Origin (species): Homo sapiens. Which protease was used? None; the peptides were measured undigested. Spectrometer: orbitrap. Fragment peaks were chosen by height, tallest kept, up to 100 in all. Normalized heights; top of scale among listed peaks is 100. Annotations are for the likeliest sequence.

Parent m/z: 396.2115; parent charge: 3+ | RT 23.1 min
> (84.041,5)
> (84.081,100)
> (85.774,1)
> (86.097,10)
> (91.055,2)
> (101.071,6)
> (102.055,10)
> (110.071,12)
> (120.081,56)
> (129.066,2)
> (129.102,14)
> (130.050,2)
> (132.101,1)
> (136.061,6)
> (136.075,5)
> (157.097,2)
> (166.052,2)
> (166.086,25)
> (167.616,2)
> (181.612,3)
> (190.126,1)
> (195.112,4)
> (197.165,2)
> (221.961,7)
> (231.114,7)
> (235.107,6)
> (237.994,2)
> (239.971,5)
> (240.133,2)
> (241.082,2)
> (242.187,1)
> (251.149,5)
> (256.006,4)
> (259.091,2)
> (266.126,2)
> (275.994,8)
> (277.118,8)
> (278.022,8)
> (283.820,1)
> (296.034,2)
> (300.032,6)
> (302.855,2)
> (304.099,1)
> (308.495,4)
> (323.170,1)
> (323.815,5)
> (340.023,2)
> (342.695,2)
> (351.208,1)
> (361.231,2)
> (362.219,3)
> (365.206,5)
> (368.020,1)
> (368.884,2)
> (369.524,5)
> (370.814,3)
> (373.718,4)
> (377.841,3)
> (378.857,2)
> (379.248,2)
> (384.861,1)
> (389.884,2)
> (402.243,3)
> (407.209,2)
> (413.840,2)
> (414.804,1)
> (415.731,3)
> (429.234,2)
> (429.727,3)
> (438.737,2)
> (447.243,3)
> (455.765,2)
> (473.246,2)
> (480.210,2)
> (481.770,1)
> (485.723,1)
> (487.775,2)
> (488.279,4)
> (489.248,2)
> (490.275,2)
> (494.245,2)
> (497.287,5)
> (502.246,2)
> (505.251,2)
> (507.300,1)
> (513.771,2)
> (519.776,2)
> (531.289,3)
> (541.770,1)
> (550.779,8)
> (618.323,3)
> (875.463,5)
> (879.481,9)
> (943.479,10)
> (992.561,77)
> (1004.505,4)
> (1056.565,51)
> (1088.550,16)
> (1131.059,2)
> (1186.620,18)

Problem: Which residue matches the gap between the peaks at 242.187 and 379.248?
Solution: The gap is 137.061, which matches histidine (H), residue mass 137.059.

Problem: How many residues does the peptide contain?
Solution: 9 residues.

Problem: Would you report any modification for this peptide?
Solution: No, nothing to report.

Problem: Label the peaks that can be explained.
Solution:
mz,ion
166.086,y1
242.187,b2
379.248,b3
190.126,b3²⁺
507.300,b4
447.243,b7²⁺
277.118,y2-NH3
361.231,b3-H2O
362.219,b3-NH3
181.612,b3-NH3²⁺
490.275,b4-NH3
373.718,b6-H2O²⁺
875.463,b7-H2O
438.737,b7-NH3²⁺
1004.505,b8-NH3
1186.620,precursor
84.081,imm(K-NH3)
86.097,imm(L/I)
101.071,imm(Q)
102.055,imm(E)
110.071,imm(H)
120.081,imm(F)

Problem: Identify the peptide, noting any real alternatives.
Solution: KLHQKEEQF
Match confidence: fairly high

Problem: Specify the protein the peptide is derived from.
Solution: CAP-Gly domain-containing linker protein 1 (CLIP1, P30622), residues 880 to 888.

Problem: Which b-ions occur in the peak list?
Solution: b2, b3, b4 and b7.

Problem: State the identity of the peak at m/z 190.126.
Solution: The peak at m/z 190.126 is assigned to b3²⁺, which represents the first 3 residues (KLH), charge 2+.

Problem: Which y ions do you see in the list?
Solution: y1.